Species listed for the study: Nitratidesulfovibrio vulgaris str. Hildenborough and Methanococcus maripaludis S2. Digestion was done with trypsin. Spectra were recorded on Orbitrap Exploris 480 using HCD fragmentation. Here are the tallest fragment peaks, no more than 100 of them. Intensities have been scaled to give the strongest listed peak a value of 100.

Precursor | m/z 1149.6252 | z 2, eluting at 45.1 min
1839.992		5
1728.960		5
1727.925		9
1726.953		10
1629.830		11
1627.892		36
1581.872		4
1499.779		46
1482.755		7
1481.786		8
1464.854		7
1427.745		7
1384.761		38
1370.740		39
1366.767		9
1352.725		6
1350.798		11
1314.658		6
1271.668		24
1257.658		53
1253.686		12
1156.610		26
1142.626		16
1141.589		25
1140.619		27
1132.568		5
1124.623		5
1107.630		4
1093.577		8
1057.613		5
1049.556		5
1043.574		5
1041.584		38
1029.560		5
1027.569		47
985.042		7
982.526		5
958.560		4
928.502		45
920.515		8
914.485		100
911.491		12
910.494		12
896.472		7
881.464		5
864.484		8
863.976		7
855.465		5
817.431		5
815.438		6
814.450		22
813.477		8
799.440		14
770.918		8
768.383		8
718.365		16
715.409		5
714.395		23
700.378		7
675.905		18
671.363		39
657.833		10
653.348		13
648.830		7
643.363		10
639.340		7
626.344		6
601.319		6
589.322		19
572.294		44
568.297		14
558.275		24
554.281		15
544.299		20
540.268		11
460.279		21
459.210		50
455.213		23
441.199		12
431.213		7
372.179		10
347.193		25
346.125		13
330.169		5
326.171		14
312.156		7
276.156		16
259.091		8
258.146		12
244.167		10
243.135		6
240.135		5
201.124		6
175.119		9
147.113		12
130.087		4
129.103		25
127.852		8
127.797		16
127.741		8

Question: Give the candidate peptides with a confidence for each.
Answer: LSEELVKELTELPVEELAEK (99%)

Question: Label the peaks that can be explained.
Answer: 129.103 y_1-H2O+, 130.087 y_1-NH3+, 147.113 y_1+, 201.124 b_2+, 243.135 internal-EL, 258.146 y_2-H2O+, 259.091 internal-EE, 276.156 y_2+, 312.156 b_3-H2O+, 326.171 internal-PVE, 330.169 b_3+, 346.125 internal-SEE, 347.193 y_3+, 372.179 internal-EEL, 431.213 a_4+, 441.199 b_4-H2O+, 455.213 internal-PVEE, 459.210 b_4+, 460.279 y_4+, 544.299 a_5+, 554.281 b_5-H2O+, 568.297 internal-PVEEL, 572.294 b_5+, 589.322 y_5+, 639.340 internal-PVEELA, 643.363 a_6+, 653.348 b_6-H2O+, 671.363 b_6+, 718.365 y_6+, 814.450 y_14++, 817.431 y_7+, 855.465 b_15++, 863.976 y_15++, 864.484 y_15++ isotope, 896.472 y_8-H2O+, 910.494 b_8-H2O+, 911.491 b_8-H2O+ isotope, 914.485 y_8+, 920.515 y_16++, 928.502 b_8+, 985.042 y_17++, 1027.569 y_9+, 1041.584 b_9+, 1049.556 y_18++, 1124.623 b_10-H2O+, 1140.619 prec-H2O++, 1142.626 b_10+, 1156.610 y_10+, 1257.658 y_11+, 1271.668 b_11+, 1352.725 y_12-H2O+, 1370.740 y_12+, 1384.761 b_12+, 1482.755 y_13-NH3+, 1499.779 y_13+, 1627.892 y_14+, 1726.953 y_15+

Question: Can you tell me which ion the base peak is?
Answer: m/z 914.485, ion y_8+, the last 8 residues (PVEELAEK), charge 1+.